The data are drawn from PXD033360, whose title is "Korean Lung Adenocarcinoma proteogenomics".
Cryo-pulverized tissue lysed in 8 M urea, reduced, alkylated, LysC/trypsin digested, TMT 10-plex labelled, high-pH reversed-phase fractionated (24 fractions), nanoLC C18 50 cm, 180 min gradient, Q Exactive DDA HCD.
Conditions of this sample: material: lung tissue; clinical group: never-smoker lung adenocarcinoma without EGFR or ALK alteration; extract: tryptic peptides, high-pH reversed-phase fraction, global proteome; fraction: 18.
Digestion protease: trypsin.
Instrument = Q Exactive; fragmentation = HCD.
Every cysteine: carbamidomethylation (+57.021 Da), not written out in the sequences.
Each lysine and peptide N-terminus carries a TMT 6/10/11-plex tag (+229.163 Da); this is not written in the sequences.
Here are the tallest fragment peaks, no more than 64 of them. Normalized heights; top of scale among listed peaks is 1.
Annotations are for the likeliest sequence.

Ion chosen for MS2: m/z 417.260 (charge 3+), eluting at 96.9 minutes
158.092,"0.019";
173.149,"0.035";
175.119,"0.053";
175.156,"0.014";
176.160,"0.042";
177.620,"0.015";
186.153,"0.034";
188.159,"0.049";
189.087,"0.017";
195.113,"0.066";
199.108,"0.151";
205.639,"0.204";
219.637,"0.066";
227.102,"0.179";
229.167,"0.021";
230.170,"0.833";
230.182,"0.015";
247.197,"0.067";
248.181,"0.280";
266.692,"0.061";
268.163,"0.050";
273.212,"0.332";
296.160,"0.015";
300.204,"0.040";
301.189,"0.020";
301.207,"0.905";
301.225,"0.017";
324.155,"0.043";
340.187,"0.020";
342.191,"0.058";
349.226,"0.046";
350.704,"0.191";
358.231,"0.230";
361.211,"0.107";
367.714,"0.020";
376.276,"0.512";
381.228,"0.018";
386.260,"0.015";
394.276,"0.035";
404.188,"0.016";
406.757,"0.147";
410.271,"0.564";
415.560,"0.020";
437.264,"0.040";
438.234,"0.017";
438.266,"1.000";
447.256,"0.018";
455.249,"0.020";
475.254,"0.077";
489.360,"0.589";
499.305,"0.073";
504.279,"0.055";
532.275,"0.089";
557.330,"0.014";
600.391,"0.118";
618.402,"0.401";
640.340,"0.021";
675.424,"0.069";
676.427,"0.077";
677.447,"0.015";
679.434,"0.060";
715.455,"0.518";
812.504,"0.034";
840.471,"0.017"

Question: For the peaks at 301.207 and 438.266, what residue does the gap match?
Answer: For a gap of 137.059, the match is histidine (H), with residue mass 137.059.

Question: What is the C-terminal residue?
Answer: Lysine, written K.

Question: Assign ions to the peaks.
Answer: {"376.28": "y1 +K", "489.36": "y2 +L", "618.40": "y3 +E", "715.46": "y4 +P", "358.23": "y4(2+)", "812.50": "y5 +P", "406.76": "y5(2+)", "301.21": "b1 +A", "438.27": "b2 +H", "219.64": "b2(2+)", "268.16": "b3(2+) +P", "600.39": "y3-H2O", "301.19": "y3-NH3(2+)", "349.23": "y4-H2O(2+)", "273.21": "a1", "410.27": "a2", "195.11": "internal-PP", "199.11": "internal-PE-CO", "227.10": "internal-PE", "324.16": "internal-PPE", "340.19": "internal-PEL", "230.17": "intact tag"}

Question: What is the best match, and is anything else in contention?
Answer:
1. AHPPELK - almost certain